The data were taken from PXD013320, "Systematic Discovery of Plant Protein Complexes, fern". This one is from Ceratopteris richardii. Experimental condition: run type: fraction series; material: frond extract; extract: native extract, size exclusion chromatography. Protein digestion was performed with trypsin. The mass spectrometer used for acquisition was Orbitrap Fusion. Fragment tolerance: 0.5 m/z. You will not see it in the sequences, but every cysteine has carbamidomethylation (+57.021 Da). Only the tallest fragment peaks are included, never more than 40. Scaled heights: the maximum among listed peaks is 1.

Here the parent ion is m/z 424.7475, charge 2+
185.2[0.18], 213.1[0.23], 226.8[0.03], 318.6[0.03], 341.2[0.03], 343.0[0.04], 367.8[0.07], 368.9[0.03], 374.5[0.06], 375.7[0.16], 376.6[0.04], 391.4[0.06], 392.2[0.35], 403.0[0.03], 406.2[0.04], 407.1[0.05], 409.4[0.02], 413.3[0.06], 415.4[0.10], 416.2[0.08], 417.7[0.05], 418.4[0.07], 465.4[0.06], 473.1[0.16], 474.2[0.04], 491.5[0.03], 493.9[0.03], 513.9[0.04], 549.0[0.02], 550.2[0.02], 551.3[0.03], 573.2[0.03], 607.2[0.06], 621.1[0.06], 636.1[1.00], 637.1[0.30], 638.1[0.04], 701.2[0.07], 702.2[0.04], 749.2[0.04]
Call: VLYPASAK
Confidence: 0.95
Also possible: none
Mods: none; Elemental formula: C40H65N9O11; Precursor mass error: +0.1 ppm; Share of listed intensity explained: 52%; Bonds covered: 2 of 7; Organism: Ceratopteris richardii; Measured neutral mass: 847.480 Da; Order taken from the database: Y3-K8
Matched peaks:
mz,ion
185.2,a2
213.1,b2
415.4,prec-H2O++
473.1,y5 or b4
636.1,y6
637.1,y6 isotope
749.2,y7